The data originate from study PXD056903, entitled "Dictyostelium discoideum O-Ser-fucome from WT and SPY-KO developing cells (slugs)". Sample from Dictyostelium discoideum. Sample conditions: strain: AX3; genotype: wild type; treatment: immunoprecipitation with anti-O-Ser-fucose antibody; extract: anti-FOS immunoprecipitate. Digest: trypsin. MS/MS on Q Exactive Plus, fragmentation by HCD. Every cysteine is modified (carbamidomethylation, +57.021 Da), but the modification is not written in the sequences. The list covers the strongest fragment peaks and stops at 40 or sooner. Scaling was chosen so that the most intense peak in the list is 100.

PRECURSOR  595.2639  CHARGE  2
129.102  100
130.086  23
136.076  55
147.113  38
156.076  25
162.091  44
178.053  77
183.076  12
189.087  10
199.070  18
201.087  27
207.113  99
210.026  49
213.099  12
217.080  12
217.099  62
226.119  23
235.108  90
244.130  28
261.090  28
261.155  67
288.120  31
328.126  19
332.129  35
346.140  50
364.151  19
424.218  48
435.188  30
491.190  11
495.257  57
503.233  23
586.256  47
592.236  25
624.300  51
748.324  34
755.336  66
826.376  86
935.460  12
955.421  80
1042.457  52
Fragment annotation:
y1-H2O: 129.102
y1-NH3: 130.086
imm(Y): 136.076
y1: 147.113
internal EA-H2O: 183.076
internal EA: 201.087
a2: 207.113
b2-H2O: 217.099
b2: 235.108
y2-NH3: 244.130
internal ME: 261.090
y2: 261.155
internal SEA: 288.120
internal EAM: 332.129
b3-H2O: 346.140
b3: 364.151
y3: 424.218
b4: 435.188
y4: 495.257
parent-H2O 2+: 586.256
y5: 624.300
y6: 755.336
y7: 826.376
y8: 955.421
y9: 1042.457
Best match: FSEAMEAYNK, probability 99%
Modifications: none | Calculated mass: 1188.5121 Da | Share of listed intensity explained: 76% | Backbone bonds with an ion: 9 of 9 | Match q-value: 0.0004